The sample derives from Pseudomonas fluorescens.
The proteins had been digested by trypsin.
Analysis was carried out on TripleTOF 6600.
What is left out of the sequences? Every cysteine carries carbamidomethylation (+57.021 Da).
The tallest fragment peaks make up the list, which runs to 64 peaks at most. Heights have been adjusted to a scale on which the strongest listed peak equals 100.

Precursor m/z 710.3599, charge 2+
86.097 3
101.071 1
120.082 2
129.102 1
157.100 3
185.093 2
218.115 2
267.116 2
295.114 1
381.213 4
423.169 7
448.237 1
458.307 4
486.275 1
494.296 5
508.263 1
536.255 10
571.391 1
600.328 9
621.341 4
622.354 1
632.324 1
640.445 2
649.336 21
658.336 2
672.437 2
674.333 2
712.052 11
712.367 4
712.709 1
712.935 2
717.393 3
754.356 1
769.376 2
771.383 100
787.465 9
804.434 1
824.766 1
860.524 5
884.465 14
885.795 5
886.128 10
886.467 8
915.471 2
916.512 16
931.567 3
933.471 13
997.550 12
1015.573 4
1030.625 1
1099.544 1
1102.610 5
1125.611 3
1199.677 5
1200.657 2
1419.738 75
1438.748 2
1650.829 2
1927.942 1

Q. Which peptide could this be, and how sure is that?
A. YMQILPPELCR
Confidence in the match: near certain

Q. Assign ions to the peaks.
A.
* 86.10 = imm(L/I)
* 101.07 = imm(Q)
* 267.12 = a2
* 295.11 = b2
* 423.17 = b3
* 448.24 = y3
* 486.28 = MQIL internal
* 508.26 = a4
* 536.26 = b4
* 621.34 = a5
* 632.32 = b5-NH3
* 649.34 = b5
* 674.33 = y5
* 754.36 = y6-NH3
* 771.38 = y6
* 884.47 = y7
* 997.55 = y8
* 1125.61 = y9

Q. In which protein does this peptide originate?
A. Formyltetrahydrofolate deformylase (purU_1, A0A5E6X8E0), residues 171 to 181; it is shared, with other genes numbering 2.

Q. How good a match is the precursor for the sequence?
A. By calculation the m/z is 710.3598, which means an error of +0.2 ppm.

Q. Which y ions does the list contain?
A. y3, y5, y6, y7, y8 and y9.

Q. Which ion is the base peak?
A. m/z 771.383 is y6: the last 6 residues (PPELCR), charge 1+.